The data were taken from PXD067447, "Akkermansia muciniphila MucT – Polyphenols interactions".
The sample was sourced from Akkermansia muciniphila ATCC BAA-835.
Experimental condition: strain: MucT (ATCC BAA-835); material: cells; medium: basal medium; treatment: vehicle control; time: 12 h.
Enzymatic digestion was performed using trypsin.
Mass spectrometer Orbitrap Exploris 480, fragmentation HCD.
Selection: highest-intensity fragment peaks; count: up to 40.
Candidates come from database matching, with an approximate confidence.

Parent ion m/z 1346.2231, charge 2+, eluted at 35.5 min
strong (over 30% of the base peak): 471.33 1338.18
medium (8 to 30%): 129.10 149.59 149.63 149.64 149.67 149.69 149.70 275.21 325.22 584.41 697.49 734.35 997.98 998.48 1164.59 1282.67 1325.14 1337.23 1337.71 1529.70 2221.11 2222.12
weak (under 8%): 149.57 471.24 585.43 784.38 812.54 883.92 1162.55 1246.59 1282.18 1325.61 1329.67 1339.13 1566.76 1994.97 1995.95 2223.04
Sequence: FSALSEAQGRDYAAVAELDIIPVKK
Match confidence: high
Modified residues: none; Theoretical neutral mass: 2690.4279 Da; Bonds covered: 9 of 24; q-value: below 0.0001; Source protein: beta-galactosidase (Amuc_0824, B2UQC2); Residues: 1240-1264; Neutral mass: 2690.432 Da; Residues the ladder does not order: F1-D11, A16-E17, L18-D19, P22-V23
Ion assignments:
ion	m/z
y2 +KK	275.21
y4 +PV	471.33
y5 +I	584.41
y6 +I	697.49
b11	1162.55
b12 +Y	1325.61
b14²⁺ +AA	734.35
b15 +V	1566.76
b17²⁺ +AE	883.92
b19 +LD	1994.97
b19²⁺	997.98
b21 +II	2221.11
y1-H2O	129.10
precursor-H2O²⁺	1337.23
precursor-NH3²⁺	1337.71
internal-PVK	325.22
internal-ELDI	471.24
b19²⁺ iso1	998.48
b21 iso1	2222.12